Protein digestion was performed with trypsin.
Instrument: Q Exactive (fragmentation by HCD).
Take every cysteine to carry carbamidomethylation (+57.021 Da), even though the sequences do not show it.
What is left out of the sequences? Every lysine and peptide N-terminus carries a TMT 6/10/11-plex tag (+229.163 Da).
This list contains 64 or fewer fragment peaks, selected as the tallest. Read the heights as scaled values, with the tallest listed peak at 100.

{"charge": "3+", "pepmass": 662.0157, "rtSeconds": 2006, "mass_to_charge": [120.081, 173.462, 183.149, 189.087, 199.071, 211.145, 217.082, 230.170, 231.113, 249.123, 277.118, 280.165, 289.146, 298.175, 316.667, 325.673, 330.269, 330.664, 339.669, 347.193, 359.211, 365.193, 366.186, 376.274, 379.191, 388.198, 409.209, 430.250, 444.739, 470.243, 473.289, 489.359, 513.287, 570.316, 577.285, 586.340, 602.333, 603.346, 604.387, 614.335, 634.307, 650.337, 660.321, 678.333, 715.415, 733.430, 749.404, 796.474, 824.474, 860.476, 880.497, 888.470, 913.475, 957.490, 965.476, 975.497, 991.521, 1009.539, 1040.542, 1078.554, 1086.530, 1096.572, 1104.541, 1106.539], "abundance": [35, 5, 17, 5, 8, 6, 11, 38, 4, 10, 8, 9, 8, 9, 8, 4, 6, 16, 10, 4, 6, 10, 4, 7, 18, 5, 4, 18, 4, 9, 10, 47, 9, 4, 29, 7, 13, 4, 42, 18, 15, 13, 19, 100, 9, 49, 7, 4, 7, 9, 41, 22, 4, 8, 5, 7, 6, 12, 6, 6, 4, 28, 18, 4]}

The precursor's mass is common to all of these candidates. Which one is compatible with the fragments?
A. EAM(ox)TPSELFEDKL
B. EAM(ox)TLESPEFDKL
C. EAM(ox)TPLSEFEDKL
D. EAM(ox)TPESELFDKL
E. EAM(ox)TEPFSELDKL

C. The number of matched b and y ions is 9 for A, 8 for B, 13 for C, 6 for D and 6 for E.

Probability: 99%
Interpreted peaks: y2 at 489.36, y3 at 604.39, y4 at 733.43, y5 at 880.50, y6 at 1009.54, y7 at 1096.57, b1 at 359.21, b2 at 430.25, b3 at 577.29, b4 at 678.33, b6 at 888.47, b7 at 975.50, b8 at 1104.54, y4-H2O at 715.42, y6-H2O at 991.52, y7-H2O at 1078.55, b3-CH4SO at 513.29, b4-CH4SO at 614.34, b4-H2O at 660.32, b6-CH4SO at 824.47, b7-H2O at 957.49, b8-CH4SO at 1040.54, b8-H2O at 1086.53, a4 at 650.34, a6 at 860.48, internal-PL-CO at 183.15, internal-SE-CO at 189.09, internal-SE-H2O at 199.07, internal-PL at 211.15, internal-SE at 217.08, internal-EF-CO at 249.12, internal-EF at 277.12, internal-PLS-H2O at 280.17, internal-PLS at 298.18, internal-DK at 473.29, internal-EDK at 602.33, internal-FEDK at 749.40, F immonium at 120.08, intact tag at 230.17